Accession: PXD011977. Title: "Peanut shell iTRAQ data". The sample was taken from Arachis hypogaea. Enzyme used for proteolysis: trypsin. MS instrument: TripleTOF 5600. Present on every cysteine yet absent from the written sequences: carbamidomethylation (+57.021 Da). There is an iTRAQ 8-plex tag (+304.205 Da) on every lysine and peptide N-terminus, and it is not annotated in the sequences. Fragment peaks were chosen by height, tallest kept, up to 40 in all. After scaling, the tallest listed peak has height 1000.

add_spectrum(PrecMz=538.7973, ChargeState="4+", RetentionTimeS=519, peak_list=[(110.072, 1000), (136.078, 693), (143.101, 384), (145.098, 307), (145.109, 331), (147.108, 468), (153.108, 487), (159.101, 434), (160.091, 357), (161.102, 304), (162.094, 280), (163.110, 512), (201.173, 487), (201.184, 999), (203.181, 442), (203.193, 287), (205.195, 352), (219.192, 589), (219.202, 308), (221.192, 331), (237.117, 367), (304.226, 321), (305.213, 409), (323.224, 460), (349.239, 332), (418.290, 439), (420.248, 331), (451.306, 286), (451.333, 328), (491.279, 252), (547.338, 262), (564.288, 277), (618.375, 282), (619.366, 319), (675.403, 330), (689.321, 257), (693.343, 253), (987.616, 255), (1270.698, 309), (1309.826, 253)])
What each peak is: 491.279 (y6^2) | 1270.698 (y9 +TTS) | 418.290 (b1 +I) | 547.338 (b2 +E) | 618.375 (b3 +A) | 136.078 (immonium Y) | 305.213 (tag ion)
Peptide call: IEATYTTSSGETKR (probable, 90%)
Elemental formula: C78[13C]14H154N24[15N]2O32
Calculated mass: 2151.1633 Da
Mass error: -1.5 ppm
Bond coverage: 5 of 13
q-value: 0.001
From protein: 7-dehydrocholesterol reductase (Ahy_B04g068933, A0A444ZBB2)
Neutral mass: 2151.160 Da
Stretches of unproven order: T4-Y5, T6-S8, S9-R14